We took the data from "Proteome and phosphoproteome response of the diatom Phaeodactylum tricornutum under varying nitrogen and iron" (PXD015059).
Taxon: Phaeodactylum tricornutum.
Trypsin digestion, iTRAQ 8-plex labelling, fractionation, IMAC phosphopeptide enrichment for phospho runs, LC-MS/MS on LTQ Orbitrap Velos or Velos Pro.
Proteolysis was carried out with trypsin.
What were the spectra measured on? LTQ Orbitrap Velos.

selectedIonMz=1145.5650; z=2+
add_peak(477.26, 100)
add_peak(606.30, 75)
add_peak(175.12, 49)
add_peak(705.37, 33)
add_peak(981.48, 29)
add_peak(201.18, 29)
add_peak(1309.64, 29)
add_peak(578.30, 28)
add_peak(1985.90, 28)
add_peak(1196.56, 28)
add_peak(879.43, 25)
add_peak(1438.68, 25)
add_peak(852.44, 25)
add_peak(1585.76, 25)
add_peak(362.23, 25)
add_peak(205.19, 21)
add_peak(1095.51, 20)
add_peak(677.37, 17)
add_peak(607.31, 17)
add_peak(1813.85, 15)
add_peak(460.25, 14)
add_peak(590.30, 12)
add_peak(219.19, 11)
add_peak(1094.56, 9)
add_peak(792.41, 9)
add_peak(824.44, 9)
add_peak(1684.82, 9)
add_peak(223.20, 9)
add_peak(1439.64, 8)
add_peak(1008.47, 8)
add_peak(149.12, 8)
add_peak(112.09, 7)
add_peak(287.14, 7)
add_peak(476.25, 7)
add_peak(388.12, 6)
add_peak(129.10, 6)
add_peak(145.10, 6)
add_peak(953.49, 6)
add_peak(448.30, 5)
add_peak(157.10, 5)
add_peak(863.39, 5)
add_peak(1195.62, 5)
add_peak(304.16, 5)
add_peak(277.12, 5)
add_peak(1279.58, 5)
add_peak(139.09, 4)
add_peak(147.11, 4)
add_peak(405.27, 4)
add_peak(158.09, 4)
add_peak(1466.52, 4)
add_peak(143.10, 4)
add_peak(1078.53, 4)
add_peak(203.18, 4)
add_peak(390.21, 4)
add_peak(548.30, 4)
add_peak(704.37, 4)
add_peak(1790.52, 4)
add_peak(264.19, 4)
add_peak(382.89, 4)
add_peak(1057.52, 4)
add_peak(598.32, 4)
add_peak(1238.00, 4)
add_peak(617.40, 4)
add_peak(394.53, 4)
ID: (itraq8)-GDEVFQ(deam)LTSESGQFGVER, firm
PTMs: an iTRAQ 8-plex tag on the N-terminus and deamidation on Q6
Intensity explained: 75%
Cleavages seen: 15 of 17
Protein match: ATP synthase gamma chain, chloroplastic (ATPC, Q41075)
Location: 256-273
Protein's organism: Phaeodactylum tricornutum
Interpreted peaks: 175.12: y1 +R, 304.16: y2 +E, 460.25: y4 +GV, 607.31: y5 +F, 792.41: y7 +GQ, 879.43: y8 +S, 1008.47: y9 +E, 1095.51: y10 +S, 1196.56: y11 +T, 1309.64: y12 +L, 1438.68: y13 +Q(deam), 1585.76: y14 +F, 1684.82: y15 +V, 1813.85: y16 +E, 362.23: b1 +(itraq8)-G, 477.26: b2 +D, 606.30: b3 +E, 705.37: b4 +V, 852.44: b5 +F, 981.48: b6 +Q(deam), 1094.56: b7 +L, 1195.62: b8 +T, 158.09: y1-NH3, 287.14: y2-NH3, 590.30: y5-NH3, 578.30: a3, 677.37: a4, 824.44: a5, 953.49: a6, 277.12: int FQ(deam), 112.09: imm(R-NH3)